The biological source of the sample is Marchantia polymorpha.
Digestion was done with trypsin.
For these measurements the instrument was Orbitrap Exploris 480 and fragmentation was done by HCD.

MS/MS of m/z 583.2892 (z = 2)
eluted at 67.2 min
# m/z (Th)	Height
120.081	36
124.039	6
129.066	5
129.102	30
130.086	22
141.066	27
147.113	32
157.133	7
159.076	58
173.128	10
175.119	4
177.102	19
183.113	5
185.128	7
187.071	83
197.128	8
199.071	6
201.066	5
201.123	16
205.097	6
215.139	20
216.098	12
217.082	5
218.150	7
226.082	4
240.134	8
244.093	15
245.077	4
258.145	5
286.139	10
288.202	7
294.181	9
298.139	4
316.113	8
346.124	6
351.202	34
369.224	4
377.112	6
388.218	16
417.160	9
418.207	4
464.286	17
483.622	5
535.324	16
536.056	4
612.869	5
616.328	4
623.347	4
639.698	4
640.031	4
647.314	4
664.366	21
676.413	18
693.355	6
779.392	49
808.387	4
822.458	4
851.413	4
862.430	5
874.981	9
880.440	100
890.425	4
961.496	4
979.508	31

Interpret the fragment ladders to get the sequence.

Since the precursor at m/z 583.2892 has charge 2+, its neutral mass is 1164.564 Da.

Stepping through the y ions from the C-terminus, beginning from water plus a proton (19.018):
y1 147.113: +128.095 = K
y2 294.181: +147.068 = F
y3 351.202: +57.021 = G
y4 464.286: +113.084 = L/I
y5 535.324: +71.038 = A
y6 664.366: +129.042 = E
y7 779.392: +115.026 = D
y8 880.440: +101.048 = T
y9 979.508: +99.068 = V
Mass difference, last y ion to MH+: 186.06 = a gap that could be W, or A + D, or E + G

From the N-terminus, the b series, with one proton (1.007) as its origin:
b ion 187.071: +186.064 = a gap that could be W, or A + D, or E + G
b ion 286.139: +99.068 = V

Putting the steps together: <gap 186.064>VTDEALGFK. This is not a full sequence. I and L are not distinguished.

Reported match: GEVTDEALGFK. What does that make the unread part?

GE weighs 186.064, for the gap of 186.064.
The whole peptide comes to 1164.566 Da, against 1164.564 measured.

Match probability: 99%
Annotation:
880.440,y_8
187.071,b_2
159.076,a_2
779.392,y_7
120.081,immonium F
351.202,y_3
147.113,y_1
979.508,y_9
129.102,y_1-H2O
130.086,y_1-NH3
664.366,y_6
177.102,internal-GF-CO
464.286,y_4
201.123,internal-VT
535.324,y_5
286.139,b_3
173.128,internal-VT-CO
417.160,internal-TDEA
294.181,y_2
316.113,internal-DEA
157.133,internal-AL-CO
185.128,internal-AL
205.097,internal-GF
199.071,internal-TD-H2O
346.124,internal-TDE
217.082,internal-TD
258.145,a_3
183.113,internal-VT-H2O
862.430,y_8-H2O
245.077,internal-DE
961.496,y_9-H2O